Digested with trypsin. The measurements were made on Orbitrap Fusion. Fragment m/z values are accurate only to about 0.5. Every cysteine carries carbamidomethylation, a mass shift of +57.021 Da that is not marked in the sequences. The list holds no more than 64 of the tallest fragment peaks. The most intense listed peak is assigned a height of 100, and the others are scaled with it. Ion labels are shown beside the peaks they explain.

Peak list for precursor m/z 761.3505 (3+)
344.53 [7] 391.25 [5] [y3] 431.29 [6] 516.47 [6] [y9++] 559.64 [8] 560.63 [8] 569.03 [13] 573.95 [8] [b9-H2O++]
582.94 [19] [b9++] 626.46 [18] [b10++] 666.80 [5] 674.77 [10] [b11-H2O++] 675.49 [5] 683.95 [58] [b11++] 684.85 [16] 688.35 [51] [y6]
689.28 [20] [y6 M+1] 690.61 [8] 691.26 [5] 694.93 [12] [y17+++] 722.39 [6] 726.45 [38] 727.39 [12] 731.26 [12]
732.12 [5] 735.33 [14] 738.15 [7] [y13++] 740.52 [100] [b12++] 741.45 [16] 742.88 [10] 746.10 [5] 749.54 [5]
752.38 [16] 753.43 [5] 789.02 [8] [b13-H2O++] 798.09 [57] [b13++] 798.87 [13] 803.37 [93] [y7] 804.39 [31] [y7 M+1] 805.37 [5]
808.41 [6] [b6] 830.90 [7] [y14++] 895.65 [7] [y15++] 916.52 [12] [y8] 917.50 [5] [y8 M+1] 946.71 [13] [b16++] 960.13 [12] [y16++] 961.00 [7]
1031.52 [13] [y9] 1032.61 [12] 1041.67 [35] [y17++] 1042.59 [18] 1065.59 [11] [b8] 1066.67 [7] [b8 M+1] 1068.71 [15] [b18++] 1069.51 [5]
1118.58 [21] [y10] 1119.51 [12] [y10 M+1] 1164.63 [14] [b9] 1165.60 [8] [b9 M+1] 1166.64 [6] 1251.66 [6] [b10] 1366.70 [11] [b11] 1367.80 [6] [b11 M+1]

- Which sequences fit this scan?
  SLYEEWKEVSDIDPAEDEK
Match confidence: 99%

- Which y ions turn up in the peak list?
  y3, y6, y7, y8, y9, y10, y13, y14, y15, y16 and y17.

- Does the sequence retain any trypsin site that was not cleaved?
  1, on the C-terminal side of K7.

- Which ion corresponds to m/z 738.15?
  Assignment for m/z 738.15: y13++, i.e. the last 13 residues (KEVSDIDPAEDEK), charge 2+.